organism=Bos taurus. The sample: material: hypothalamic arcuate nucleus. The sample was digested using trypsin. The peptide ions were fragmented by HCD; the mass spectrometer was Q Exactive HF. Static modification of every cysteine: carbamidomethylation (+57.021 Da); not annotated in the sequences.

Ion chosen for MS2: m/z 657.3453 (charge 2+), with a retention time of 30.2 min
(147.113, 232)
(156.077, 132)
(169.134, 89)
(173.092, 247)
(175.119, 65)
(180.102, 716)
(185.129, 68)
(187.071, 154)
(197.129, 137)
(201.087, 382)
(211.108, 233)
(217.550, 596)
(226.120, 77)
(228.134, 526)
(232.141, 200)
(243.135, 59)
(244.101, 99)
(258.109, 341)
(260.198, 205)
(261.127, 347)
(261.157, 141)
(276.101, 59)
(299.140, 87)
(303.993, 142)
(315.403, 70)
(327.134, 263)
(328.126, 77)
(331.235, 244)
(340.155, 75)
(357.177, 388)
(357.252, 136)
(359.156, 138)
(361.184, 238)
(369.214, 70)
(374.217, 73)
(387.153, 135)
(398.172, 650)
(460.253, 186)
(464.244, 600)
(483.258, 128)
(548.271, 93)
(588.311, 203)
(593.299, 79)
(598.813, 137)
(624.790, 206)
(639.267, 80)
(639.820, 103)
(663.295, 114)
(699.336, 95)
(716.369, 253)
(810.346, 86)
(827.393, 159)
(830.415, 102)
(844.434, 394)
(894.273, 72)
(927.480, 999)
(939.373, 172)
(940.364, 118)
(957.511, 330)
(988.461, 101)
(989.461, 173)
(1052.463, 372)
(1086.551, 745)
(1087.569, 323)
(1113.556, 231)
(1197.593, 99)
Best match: VQELQQQVEGR (99%)
Calculated mass: 1312.6735 Da
Share of listed intensity explained: 28%
Cleavages seen: 9 of 10
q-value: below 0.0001
Source protein: Small G protein signaling modulator 2 (SGSM2, A0AAA9S980)
Position in protein: 94-104
Protein's organism: Bos taurus
Peak assignments: y1 +R = 175.119, y2 +G = 232.141, y3 +E = 361.184, y4 +V = 460.253, y5 +Q = 588.311, y6 +Q = 716.369, y7 +Q = 844.434, y8 +L = 957.511, y9 +E = 1086.551, b2 +VQ = 228.134, b3 +E = 357.177, y6-NH3 = 699.336, y10-NH3 = 1197.593, b2-NH3 = 211.108, b3-NH3 = 340.155
Looks chimeric with: LM(+15.99)IEM(+15.99)DGTENK (2+, m/z 656.79): y1 = 147.113, b2 = 261.127, y2 = 261.157, y5 = 548.271, y6 = 663.295, y8 = 939.373, y9 = 1052.463